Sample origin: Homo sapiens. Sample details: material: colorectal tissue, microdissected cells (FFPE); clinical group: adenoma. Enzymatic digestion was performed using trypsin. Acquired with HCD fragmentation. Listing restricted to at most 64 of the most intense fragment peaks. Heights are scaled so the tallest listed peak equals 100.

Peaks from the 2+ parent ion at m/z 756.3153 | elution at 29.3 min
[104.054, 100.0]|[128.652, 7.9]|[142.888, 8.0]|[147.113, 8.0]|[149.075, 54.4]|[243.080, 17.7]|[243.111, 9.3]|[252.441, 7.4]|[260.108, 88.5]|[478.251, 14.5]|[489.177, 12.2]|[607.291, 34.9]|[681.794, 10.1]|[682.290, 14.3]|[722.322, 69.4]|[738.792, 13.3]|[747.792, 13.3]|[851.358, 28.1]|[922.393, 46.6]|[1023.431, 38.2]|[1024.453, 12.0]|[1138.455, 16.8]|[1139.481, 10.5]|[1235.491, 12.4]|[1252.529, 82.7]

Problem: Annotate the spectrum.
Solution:
- 104.054: imm(M)
- 147.113: y1
- 243.080: b2-NH3
- 243.111: QN internal
- 260.108: b2
- 478.251: y4
- 489.177: b4
- 607.291: y5
- 681.794: y12-H2O 2+
- 682.290: y12-NH3 2+
- 722.322: y6
- 747.792: prec-NH3 2+
- 851.358: y7
- 922.393: y8
- 1023.431: y9
- 1138.455: y10
- 1235.491: y11-NH3
- 1252.529: y11

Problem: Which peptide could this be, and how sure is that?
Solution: MQNDTAEN(+0.98)ETTEK - 0.99

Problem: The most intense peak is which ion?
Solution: Peak m/z 104.054 -> imm(M): the immonium ion of methionine.

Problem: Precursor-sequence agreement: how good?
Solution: Calc. m/z 756.3119, error +4.4 ppm.

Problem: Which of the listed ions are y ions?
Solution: y1, y4, y5, y6, y7, y8, y9, y10 and y11.

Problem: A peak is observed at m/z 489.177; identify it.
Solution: The signal at m/z 489.177 corresponds to b4, namely the first 4 residues (MQND), charge 1+.